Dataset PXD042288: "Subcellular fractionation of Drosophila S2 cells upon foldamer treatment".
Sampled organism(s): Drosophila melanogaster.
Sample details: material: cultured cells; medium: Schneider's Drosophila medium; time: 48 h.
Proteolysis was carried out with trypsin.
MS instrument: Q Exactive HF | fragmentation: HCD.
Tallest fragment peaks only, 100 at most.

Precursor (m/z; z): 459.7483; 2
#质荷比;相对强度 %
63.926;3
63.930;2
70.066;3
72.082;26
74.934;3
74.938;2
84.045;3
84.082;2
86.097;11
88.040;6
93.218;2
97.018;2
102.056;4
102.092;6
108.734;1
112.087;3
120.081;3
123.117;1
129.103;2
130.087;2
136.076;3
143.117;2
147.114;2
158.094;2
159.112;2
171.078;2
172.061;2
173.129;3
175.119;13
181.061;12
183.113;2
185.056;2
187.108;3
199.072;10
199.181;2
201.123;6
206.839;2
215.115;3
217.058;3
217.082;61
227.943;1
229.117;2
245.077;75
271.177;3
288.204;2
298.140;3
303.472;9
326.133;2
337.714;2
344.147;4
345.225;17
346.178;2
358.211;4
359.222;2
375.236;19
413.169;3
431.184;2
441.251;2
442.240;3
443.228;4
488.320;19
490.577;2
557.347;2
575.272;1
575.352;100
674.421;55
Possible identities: {"DEVSLSLR": 0.99}
Chemical formula: C38H67N11O15; Theoretical neutral mass: 917.4818 Da; Error: +0.3 ppm; Cleavages seen: 6 of 7; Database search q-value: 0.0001; Observed mass: 917.482 Da; Order not fixed by the main ion series: D1-E2
Peak assignments: 575.352 is y5 | 245.077 is b2 | 217.082 is a2 | 674.421 is y6 | 72.082 is imm V | 488.320 is y4 | 375.236 is y3 | 175.119 is y1 | 86.097 is imm L/I | 201.123 is int(SL) | 88.040 is a1 | 102.056 is imm E | 344.147 is b3 | 358.211 is y3-NH3 | 271.177 is y2-NH3 | 173.129 is int(SL-CO) | 413.169 is b4-H2O | 84.045 is imm E-H2O | 112.087 is imm R-NH3 | 187.108 is int(VS) | 183.113 is int(SL-H2O) | 288.204 is y2 | 557.347 is y5-H2O | 229.117 is int(EV) | 159.112 is int(VS-CO) | 326.133 is b3-H2O | 158.094 is y1-NH3 | 337.714 is y6^2+